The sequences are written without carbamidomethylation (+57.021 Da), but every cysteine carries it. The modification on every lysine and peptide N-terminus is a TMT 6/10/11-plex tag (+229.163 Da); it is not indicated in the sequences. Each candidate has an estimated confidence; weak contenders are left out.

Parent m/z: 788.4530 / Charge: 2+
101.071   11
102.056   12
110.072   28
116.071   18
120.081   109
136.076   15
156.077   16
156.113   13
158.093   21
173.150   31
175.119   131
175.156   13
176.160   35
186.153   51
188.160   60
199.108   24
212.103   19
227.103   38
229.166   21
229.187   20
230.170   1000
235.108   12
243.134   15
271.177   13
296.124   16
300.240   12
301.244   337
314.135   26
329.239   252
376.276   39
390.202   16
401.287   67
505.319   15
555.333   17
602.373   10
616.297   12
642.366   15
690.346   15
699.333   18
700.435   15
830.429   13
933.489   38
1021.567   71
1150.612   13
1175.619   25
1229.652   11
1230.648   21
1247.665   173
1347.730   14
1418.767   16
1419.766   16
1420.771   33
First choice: VPESFSGLELLR [0.99]
Modified residues: only the fixed ones; Calculated mass: 1574.8871 Da; Backbone bonds with an ion: 8 of 11; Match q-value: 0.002; Measured neutral mass: 1574.891 Da; Peptide ends: one end was not made by the enzyme; Order taken from the database: F5-S6, L8-E9
Identified fragments:
| m/z | ion |
|---|---|
| 230.17 | whole tag |
| 301.24 | a1 |
| 329.24 | b1 |
| 1247.67 | y11 |
| 175.12 | y1 |
| 120.08 | imm(F) |
| 1021.57 | y9 |
| 401.29 | y3 |
| 227.10 | int(PE) |
| 933.49 | b7 |
| 314.14 | int(PES) |
| 1175.62 | b9 |
| 199.11 | int(PE-CO) |
| 1230.65 | y11-NH3 |
| 158.09 | y1-NH3 |
| 555.33 | b3 |
| 296.12 | int(PES-H2O) |
| 700.44 | y6 |
| 243.13 | int(LE) |
| 642.37 | b4 |
| 271.18 | y2-NH3 |
| 1150.61 | y10 |
| 235.11 | int(SF) |
| 102.06 | imm(E) |
| 1229.65 | y11-H2O |

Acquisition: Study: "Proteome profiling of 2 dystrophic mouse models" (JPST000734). Biological source: Mus musculus. Recorded for this sample: strain: C57BL/6 background; material: tibialis anterior muscle; health: mixed: healthy and Duchenne muscular dystrophy models; time: 80 weeks of age; multiplexed genotypes: wild type, mdx, mdx52 (3 mice each); fraction: IEF fraction 47. Proteins were digested with trypsin. Recorded with HCD fragmentation (instrument: Q Exactive).